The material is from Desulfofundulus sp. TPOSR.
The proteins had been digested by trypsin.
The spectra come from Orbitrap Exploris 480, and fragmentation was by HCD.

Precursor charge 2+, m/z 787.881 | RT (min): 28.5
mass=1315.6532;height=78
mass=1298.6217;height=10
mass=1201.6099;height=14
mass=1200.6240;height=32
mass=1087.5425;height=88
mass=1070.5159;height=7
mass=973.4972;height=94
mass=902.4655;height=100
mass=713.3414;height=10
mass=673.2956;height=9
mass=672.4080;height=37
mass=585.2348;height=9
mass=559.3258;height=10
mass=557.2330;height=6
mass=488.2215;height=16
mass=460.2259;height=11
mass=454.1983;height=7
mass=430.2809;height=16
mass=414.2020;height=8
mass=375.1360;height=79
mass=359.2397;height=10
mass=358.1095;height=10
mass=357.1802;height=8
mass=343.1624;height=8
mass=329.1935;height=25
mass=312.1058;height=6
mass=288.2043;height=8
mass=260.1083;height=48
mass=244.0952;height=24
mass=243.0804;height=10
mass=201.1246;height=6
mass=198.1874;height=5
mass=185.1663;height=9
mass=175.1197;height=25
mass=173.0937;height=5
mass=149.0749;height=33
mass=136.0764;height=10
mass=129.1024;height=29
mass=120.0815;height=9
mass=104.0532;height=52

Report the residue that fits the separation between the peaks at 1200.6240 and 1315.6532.
The peaks are 115.0292 apart, matching aspartate (D) with residue mass 115.0269.

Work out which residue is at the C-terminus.
The residue is arginine (R).

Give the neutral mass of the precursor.
Multiplying (m/z − 1.00728) by 2 gives a neutral mass of 1573.747 Da.

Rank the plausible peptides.
MQDLNAN[+0.9840]DIEAAIR
Match confidence: probable
Competing matches: nothing close

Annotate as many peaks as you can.
175.1197,y1+ +R
288.2043,y2+ +I
359.2397,y3+ +A
430.2809,y4+ +A
559.3258,y5+ +E
672.4080,y6+ +I
902.4655,y8+ +N[+0.9840]D
973.4972,y9+ +A
1087.5425,y10+ +N
1200.6240,y11+ +L
1315.6532,y12+ +D
260.1083,b2+ +MQ
375.1360,b3+ +D
488.2215,b4+ +L
673.2956,b6+ +NA
1070.5159,y10-NH3+
1298.6217,y12-NH3+
243.0804,b2-NH3+
358.1095,b3-NH3+
585.2348,b5-NH3+
460.2259,a4+
244.0952,internal QD
343.1624,internal DLN
357.1802,internal QDL
414.2020,internal DLNA
104.0532,imm M

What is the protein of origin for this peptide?
Large ribosomal subunit protein uL11 (rplK, A0A1M6LZB5, Desulfofundulus thermosubterraneus), residues 113 to 126.